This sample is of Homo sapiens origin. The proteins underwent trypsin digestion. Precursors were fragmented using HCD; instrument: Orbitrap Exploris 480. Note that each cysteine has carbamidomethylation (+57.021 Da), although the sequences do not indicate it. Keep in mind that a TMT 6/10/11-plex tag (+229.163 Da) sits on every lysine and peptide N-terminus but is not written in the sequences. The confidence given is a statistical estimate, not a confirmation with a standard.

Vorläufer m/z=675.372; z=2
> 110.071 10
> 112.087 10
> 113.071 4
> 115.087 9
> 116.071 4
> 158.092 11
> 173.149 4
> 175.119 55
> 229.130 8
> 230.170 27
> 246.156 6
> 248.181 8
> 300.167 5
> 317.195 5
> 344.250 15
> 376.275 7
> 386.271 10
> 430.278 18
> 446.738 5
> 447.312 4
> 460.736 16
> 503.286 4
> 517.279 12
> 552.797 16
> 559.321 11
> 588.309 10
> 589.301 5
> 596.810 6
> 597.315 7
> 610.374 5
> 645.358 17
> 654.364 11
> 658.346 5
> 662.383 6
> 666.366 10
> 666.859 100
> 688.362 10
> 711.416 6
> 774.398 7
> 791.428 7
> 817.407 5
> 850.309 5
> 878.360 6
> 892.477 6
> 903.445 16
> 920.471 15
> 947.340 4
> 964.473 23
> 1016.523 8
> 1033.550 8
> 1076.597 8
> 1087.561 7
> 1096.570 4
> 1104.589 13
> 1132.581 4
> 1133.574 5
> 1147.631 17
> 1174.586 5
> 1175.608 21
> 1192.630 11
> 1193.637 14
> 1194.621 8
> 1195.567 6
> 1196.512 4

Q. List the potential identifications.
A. RFEEELAAR - almost certain, 99%

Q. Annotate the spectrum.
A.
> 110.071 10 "?"
> 112.087 10 "imm. R-NH3"
> 113.071 4 "?"
> 115.087 9 "?"
> 116.071 4 "?"
> 158.092 11 "y1-NH3"
> 173.149 4 "?"
> 175.119 55 "y1"
> 229.130 8 "y2-NH3"
> 230.170 27 "whole tag"
> 246.156 6 "y2"
> 248.181 8 "?"
> 300.167 5 "y3-NH3"
> 317.195 5 "y3"
> 344.250 15 "?"
> 376.275 7 "?"
> 386.271 10 "b1"
> 430.278 18 "y4"
> 446.738 5 "?"
> 447.312 4 "?"
> 460.736 16 "b5^2"
> 503.286 4 "?"
> 517.279 12 "b6^2"
> 552.797 16 "b7^2"
> 559.321 11 "y5"
> 588.309 10 "?"
> 589.301 5 "?"
> 596.810 6 "?"
> 597.315 7 "?"
> 610.374 5 "?"
> 645.358 17 "b3-NH3"
> 654.364 11 "?"
> 658.346 5 "?"
> 662.383 6 "b3"
> 666.366 10 "prec-H2O^2"
> 666.859 100 "prec-NH3^2"
> 688.362 10 "y6"
> 711.416 6 "?"
> 774.398 7 "b4-NH3"
> 791.428 7 "b4"
> 817.407 5 "y7"
> 850.309 5 "?"
> 878.360 6 "?"
> 892.477 6 "a5"
> 903.445 16 "b5-NH3"
> 920.471 15 "b5"
> 947.340 4 "?"
> 964.473 23 "y8"
> 1016.523 8 "b6-NH3"
> 1033.550 8 "b6"
> 1076.597 8 "a7"
> 1087.561 7 "b7-NH3"
> 1096.570 4 "?"
> 1104.589 13 "b7"
> 1132.581 4 "?"
> 1133.574 5 "?"
> 1147.631 17 "?"
> 1174.586 5 "?"
> 1175.608 21 "?"
> 1192.630 11 "?"
> 1193.637 14 "?"
> 1194.621 8 "?"
> 1195.567 6 "?"
> 1196.512 4 "?"